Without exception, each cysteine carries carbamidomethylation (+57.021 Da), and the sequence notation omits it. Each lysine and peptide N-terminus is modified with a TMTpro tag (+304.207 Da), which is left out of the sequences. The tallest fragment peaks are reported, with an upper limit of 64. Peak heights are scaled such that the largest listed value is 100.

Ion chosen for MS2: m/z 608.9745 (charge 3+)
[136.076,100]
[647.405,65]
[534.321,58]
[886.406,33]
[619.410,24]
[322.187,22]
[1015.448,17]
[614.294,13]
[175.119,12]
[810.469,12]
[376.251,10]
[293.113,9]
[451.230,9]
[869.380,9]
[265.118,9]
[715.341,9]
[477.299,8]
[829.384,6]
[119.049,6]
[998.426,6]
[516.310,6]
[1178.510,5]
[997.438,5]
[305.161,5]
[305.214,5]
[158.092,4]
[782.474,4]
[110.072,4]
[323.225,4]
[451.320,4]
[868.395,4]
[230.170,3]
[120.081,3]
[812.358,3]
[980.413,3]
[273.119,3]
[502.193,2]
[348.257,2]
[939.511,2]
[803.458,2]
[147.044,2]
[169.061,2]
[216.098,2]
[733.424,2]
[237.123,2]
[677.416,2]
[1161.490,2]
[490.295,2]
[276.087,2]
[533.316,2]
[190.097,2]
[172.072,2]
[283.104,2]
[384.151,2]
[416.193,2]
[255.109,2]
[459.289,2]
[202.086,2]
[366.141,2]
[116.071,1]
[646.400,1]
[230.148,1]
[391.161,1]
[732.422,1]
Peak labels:
y1 +R	175.119
y2 +F	322.187
y3 +E	451.230
y4 +Y	614.294
y5 +T	715.341
y6 +N	829.384
y7 +G	886.406
y8 +E	1015.448
y9 +Y	1178.510
b1 +A	376.251
b2 +T	477.299
b3 +G	534.321
b4 +L	647.405
b5 +Y	810.469
b6 +E	939.511
y1-NH3	158.092
y2-NH3	305.161
y6-NH3	812.358
y7-H2O	868.395
y7-NH3	869.380
y8-H2O	997.438
y8-NH3	998.426
y9-NH3	1161.490
b2-H2O	459.289
b3-H2O	516.310
a1	348.257
a4	619.410
a5	782.474
internal GN	172.072
internal NT	216.098
internal TY-CO	237.123
internal GNT-H2O	255.109
internal TY	265.118
internal GNT	273.119
internal YE	293.113
immonium F	120.081
immonium Y	136.076
tag ion	305.214
Candidates, best first:
- ATGLYEGNTYEFR (0.99)
Modified residues: only the fixed ones
Formula: C76[13C]7H122N18[15N]2O26
Theoretical neutral mass: 1823.9015 Da
Explained intensity: 89%
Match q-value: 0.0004

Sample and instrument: The sample derives from Python bivittatus. Experimental condition: material: heart ventricle tissue; mixed: pooled feeding timepoints (TMT multiplex). Proteins were cut into peptides with trypsin. Which instrument? Q Exactive HF-X. Multiply charged fragments may be listed at their singly charged m/z, since the data were charge-deconvoluted.